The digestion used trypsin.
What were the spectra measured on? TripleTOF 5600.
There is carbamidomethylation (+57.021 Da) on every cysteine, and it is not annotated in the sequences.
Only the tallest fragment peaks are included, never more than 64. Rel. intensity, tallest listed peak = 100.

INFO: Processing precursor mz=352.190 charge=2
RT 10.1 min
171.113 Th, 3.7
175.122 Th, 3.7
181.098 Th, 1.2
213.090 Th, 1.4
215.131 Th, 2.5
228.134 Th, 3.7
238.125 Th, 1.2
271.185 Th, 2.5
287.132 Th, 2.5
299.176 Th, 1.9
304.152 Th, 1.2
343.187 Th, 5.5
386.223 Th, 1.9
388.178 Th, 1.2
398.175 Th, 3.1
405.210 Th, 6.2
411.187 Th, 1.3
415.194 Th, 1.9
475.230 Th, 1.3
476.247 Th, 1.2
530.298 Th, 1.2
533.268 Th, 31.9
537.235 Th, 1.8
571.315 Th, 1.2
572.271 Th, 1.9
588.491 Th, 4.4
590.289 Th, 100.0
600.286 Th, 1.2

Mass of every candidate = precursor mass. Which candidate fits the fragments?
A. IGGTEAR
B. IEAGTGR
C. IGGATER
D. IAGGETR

IGGATER, candidate C.

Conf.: 99%
Fragment annotation: 590.289 y6 | 533.268 y5 | 405.210 y3 | 343.187 precursor-18^2 | 228.134 b3 | 175.122 y1 | 171.113 b2 | 287.132 y2-17 | 299.176 b4 | 476.247 y4